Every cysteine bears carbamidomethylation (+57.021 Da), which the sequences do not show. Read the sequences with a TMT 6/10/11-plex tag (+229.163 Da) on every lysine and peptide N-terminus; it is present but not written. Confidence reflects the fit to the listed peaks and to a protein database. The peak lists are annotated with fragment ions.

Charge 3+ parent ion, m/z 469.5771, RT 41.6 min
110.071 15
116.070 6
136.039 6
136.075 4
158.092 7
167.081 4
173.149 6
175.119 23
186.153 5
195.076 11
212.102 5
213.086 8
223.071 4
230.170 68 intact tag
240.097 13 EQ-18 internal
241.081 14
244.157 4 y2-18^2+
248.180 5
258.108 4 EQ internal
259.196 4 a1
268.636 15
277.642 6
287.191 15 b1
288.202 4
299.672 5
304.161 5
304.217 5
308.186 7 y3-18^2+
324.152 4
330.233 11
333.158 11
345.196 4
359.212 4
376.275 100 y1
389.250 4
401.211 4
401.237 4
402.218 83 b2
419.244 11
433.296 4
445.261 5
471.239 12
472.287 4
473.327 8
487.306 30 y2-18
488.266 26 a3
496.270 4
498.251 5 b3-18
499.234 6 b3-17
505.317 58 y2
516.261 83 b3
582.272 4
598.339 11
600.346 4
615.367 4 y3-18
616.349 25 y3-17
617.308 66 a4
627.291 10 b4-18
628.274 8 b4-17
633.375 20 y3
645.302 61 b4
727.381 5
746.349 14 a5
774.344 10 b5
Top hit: GDNEEQEK (prob. 99%)
Modifications: only the fixed ones
Chemical formula: C52[13C]8H97N13[15N]2O23
Monoisotopic mass: 1405.7091 Da
Precursor error: +0.3 ppm
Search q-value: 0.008
Taxon: Homo sapiens
Neutral mass: 1405.709 Da
Order not shown by the fragments: none

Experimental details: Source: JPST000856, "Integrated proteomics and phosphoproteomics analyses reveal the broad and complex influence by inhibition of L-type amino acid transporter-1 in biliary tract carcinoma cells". Taxon: Homo sapiens. The sample: strain: KKU-055; material: biliary tract cancer cells; extract: whole proteome. The proteins underwent trypsin digestion. Spectra were acquired on Q Exactive.